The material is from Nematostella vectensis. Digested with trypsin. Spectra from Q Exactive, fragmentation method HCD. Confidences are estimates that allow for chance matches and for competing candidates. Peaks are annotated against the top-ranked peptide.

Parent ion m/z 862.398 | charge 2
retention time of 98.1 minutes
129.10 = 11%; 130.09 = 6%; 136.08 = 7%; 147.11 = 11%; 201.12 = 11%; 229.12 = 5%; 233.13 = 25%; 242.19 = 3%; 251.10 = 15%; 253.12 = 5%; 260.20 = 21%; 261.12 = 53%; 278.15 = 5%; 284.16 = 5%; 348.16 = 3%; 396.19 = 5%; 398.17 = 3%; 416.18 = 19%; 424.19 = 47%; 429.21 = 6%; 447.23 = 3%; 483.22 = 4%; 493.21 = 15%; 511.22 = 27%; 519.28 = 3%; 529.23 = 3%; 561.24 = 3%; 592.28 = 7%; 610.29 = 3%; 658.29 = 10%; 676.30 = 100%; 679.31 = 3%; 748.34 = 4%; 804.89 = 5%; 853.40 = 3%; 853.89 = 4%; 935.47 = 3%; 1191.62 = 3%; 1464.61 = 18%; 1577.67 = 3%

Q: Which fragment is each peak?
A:
147.11 → y(1) +K
260.20 → y(2) +L
519.28 → y(5) +SGD
935.47 → y(8) +REM
748.34 → y(13)++
804.89 → y(14)++ +I
229.12 → b(2) +DI
561.24 → b(5) +MNS
1464.61 → b(13)
1577.67 → b(14) +L
129.10 → y(1)-H2O
130.09 → y(1)-NH3
242.19 → y(2)-H2O
529.23 → b(9)-NH3++
201.12 → a(2)
853.40 → p-H2O++
853.89 → p-NH3++

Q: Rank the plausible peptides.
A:
1) DIMNSIDREMSGDLK, probable, 90%

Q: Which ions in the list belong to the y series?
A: y1, y2, y5, y8, y13 and y14.

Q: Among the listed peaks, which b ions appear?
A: b2, b5, b13 and b14.